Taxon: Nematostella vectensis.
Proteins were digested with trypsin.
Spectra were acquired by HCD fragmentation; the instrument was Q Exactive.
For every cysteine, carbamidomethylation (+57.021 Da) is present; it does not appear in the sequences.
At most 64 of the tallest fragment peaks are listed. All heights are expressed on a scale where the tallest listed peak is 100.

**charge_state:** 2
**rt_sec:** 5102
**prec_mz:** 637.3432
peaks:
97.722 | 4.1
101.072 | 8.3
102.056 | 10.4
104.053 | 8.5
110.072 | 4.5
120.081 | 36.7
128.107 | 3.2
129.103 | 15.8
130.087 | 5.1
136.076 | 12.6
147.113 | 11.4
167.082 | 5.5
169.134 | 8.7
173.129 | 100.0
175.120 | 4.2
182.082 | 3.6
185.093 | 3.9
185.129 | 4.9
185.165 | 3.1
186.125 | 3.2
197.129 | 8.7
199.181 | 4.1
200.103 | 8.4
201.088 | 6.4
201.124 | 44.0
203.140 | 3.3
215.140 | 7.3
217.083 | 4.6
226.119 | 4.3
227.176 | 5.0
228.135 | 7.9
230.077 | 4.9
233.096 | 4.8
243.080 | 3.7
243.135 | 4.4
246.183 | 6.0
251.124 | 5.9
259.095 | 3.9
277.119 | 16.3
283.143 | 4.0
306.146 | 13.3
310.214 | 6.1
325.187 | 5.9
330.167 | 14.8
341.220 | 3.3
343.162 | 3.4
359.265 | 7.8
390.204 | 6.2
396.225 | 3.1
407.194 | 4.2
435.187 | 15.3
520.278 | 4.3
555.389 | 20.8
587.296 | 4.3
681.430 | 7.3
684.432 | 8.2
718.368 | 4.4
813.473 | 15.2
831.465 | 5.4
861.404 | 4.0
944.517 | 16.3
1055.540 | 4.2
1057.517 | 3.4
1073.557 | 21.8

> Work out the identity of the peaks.
147.113 is y1 +K, 246.183 is y2 +V, 359.265 is y3 +L, 555.389 is y5 +PV, 684.432 is y6 +E, 813.473 is y7 +E, 944.517 is y8 +M, 1073.557 is y9 +E, 201.124 is b2 +SI, 330.167 is b3 +E, 129.103 is y1-H2O, 130.087 is y1-NH3, 1055.540 is y9-H2O, 173.129 is a2, 169.134 is internal PV-CO, 197.129 is internal PV, 215.140 is internal IE-CO, 243.135 is internal IE, 259.095 is internal EE, 310.214 is internal PVL, 102.056 is immonium E, 104.053 is immonium M

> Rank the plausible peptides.
SIEMEEPVLVK 99%

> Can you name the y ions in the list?
y1, y2, y3, y5, y6, y7, y8 and y9.

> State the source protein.
Proteasome subunit beta (NEMVEDRAFT_v1g101124, A7S1L2), residues 64 to 74.